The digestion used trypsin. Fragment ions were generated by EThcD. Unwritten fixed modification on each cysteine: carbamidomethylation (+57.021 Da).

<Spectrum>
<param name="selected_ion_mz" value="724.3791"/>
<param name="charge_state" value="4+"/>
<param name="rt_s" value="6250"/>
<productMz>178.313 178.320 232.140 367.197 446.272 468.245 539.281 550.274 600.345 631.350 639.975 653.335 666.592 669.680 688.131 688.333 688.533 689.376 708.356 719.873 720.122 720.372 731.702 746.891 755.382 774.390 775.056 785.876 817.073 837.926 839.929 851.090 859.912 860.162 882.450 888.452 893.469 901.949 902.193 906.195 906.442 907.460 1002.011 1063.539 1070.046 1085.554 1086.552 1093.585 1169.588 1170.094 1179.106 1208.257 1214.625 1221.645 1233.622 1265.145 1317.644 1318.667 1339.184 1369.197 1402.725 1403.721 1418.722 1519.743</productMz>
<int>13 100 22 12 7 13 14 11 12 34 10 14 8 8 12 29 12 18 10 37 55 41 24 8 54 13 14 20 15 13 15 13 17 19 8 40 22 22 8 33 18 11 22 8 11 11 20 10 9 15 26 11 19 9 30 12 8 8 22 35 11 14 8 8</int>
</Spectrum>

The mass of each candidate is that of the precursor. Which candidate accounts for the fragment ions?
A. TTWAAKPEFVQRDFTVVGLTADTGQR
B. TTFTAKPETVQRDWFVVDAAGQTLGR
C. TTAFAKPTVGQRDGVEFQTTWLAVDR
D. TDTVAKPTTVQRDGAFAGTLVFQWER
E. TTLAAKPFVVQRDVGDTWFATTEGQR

Candidate B. The counts of b, y, c and z ions that match are 6 for A, 30 for B, 3 for C, 3 for D and 2 for E.

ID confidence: 99%
Identified fragments: y2 232.140, c3 367.197, y4 446.272, c4 468.245, c5 539.281, y6 631.350, b17³⁺ 669.680, c12²⁺ 689.376, p-H2O⁴⁺ 719.873, p-NH3⁴⁺ 720.122, p-NH3⁴⁺+i 720.372, b19³⁺ 731.702, c13²⁺ 746.891, b20³⁺ 755.382, b21³⁺ 774.390, b22³⁺ 817.073, z15²⁺ 837.926, c14²⁺ 839.929, y9 888.452, c8 893.469, z16²⁺ 901.949, b25³⁺ 907.460, z18²⁺ 1002.011, c18²⁺ 1070.046, c10 1093.585, c21²⁺ 1169.588, c21²⁺+i 1170.094, z21²⁺ 1179.106, z22²⁺ 1214.625, c11 1221.645, c22²⁺ 1233.622, z23²⁺ 1265.145, c25²⁺ 1369.197, z13 1403.721, z14+H 1519.743